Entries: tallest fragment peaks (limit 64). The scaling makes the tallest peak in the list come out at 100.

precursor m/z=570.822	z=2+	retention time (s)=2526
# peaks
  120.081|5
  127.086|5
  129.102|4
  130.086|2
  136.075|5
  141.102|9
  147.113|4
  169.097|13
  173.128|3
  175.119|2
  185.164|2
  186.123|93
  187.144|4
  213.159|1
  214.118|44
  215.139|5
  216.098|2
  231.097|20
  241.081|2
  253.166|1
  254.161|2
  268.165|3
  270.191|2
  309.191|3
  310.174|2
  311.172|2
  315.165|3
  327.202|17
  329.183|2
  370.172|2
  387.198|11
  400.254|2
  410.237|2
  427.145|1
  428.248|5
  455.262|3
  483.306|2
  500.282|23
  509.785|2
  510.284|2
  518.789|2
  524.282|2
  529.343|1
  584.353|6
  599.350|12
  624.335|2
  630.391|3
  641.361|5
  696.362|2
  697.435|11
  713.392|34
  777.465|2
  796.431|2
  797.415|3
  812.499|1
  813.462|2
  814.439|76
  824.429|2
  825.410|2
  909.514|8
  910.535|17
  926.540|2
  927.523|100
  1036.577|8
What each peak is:
185.164  int VL-CO
186.123  a2
187.144  int LT-CO
213.159  int VL
214.118  b2
215.139  int LT
216.098  int TN
231.097  y2
254.161  int RP
270.191  int LR
309.191  b3-H2O
310.174  b3-NH3
311.172  int LTN-H2O
315.165  int TNV
327.202  b3
329.183  int LTN
370.172  y3-NH3
387.198  y3
400.254  a4
410.237  b4-H2O
428.248  b4
455.262  y8-H2O++
483.306  int NVLR
500.282  y4
524.282  b5-H2O
599.350  y5
624.335  b6-NH3
641.361  b6
696.362  y6-NH3
713.392  y6
796.431  y7-H2O
797.415  y7-NH3
814.439  y7
909.514  y8-H2O
927.523  y8
First choice: NVLTNVLRPD 99%
Elemental formula: C49H85N15O16 | Calculated monoisotopic mass: 1139.6299 Da | Explained intensity: 80% | Cleavages seen: 7 of 9 | Source protein: Partitioning defective 6 homolog beta (PARD6B, Q9BYG5) | Organism: Homo sapiens | Residues whose order the peaks leave open: N1-V2, P9-D10

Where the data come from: The biological source of the sample is Homo sapiens. Fragmentation technique: HCD.